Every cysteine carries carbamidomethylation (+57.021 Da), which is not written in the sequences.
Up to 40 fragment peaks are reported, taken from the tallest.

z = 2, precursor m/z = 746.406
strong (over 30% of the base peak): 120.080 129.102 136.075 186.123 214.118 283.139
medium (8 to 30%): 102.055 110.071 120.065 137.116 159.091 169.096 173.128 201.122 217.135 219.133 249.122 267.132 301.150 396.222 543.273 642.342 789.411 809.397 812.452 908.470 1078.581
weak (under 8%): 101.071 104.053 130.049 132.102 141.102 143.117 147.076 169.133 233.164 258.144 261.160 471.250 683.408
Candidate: NVSIGIVGKDLEFT (confidence 0.99)
Modifications: none
Elemental formula: C67H110N16O22
Monoisotopic mass: 1490.7981 Da
Explained intensity: 62%
Bonds covered: 8 of 13
Residues whose order the peaks leave open: N1-V2, G8-E12
Labelled peaks: 102.055: y1-18, 120.065: y1, 120.080: F immonium, 173.128: int(SI-28), 186.123: a2, 201.122: int(SI), 214.118: b2, 249.122: y2-18, 258.144: int(SIG), 267.132: y2, 283.139: b3-18, 301.150: b3, 396.222: b4-18, 471.250: b5, 683.408: b7, 809.397: y7, 908.470: y8, 1078.581: y10

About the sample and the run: The analysed material came from Homo sapiens. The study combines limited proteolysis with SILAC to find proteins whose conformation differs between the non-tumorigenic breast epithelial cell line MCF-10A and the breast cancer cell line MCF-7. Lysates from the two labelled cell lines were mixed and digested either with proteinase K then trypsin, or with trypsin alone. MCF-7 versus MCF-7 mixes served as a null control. Fragment ions were generated by HCD.